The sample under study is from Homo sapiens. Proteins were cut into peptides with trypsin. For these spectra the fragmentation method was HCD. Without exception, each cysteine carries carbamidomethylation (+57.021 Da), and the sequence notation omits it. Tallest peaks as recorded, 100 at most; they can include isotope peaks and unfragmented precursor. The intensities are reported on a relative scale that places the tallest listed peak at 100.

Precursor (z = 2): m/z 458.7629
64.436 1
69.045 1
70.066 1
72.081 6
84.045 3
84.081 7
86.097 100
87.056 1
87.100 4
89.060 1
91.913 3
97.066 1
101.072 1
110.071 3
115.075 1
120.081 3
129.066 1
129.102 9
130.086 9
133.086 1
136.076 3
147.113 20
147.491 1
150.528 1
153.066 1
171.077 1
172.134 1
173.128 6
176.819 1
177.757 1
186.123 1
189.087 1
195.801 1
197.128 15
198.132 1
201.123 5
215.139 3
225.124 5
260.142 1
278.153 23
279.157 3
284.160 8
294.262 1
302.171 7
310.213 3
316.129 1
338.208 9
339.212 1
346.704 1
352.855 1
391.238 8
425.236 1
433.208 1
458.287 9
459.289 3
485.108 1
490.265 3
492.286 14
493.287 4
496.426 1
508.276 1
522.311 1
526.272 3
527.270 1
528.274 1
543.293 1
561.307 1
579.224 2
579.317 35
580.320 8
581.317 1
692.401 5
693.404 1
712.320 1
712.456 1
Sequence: (-17.03)-QLLSTIMK (secure, 99%)
Modified residues: cyclisation to pyroglutamate on the N-terminus
Elemental formula: C41H73N9O12S
Monoisotopic mass: 915.5099 Da
Mass error: +1.4 ppm
Bond coverage: 6 of 7
Protein match: Nucleolar protein 11 (NOL11, Q9H8H0)
Organism: Homo sapiens
Matched peaks:
L/I immonium	86.097
y5	579.317
y2	278.153
y1	147.113
a2	197.128
y4	492.286
y1-NH3	130.086
y1-H2O	129.102
b3	338.208
LST-H2O internal	284.160
y3	391.238
y5 isotope	580.320
K-NH3 immonium	84.081
LST internal	302.171
LS-CO internal	173.128
LS internal	201.123
b2	225.124
y6	692.401
y4 isotope	493.287
L/I immonium isotope	87.100
a3	310.213
y2 isotope	279.157
a1	84.045
TI internal	215.139
b3 isotope	339.212
y5-H2O	561.307
Q immonium	101.072
y2-H2O	260.142
b5-H2O	508.276
y6 isotope	693.404
b4	425.236
ST internal	189.087
STIM internal	433.208
y6++	346.704
a2 isotope	198.132
ST-H2O internal	171.077